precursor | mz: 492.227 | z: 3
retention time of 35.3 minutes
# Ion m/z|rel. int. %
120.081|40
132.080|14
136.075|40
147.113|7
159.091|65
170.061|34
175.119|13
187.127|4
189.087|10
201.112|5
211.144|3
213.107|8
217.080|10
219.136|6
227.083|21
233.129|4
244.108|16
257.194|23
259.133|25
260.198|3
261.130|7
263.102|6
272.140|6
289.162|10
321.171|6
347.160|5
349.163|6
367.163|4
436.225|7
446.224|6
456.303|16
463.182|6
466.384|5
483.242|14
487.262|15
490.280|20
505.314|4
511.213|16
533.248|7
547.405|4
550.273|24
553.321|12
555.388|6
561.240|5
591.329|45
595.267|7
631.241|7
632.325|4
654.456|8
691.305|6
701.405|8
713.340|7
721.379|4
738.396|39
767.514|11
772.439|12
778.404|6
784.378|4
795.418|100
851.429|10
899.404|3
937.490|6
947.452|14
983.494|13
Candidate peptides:
  FDEAIDAYNFNR [99%]
Mods: none
Intensity explained: 20%
Neutral mass: 1473.659 Da
Peak annotations: 175.119 y1 | 289.162 y2 | 436.225 y3 | 550.273 y4 | 713.340 y5 | 784.378 y6 | 899.404 y7 | 263.102 b2 | 463.182 b4 | 691.305 b6 | 272.140 y2-NH3 | 533.248 y4-NH3 | 120.081 immonium F | 136.075 immonium Y

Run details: Digested with trypsin.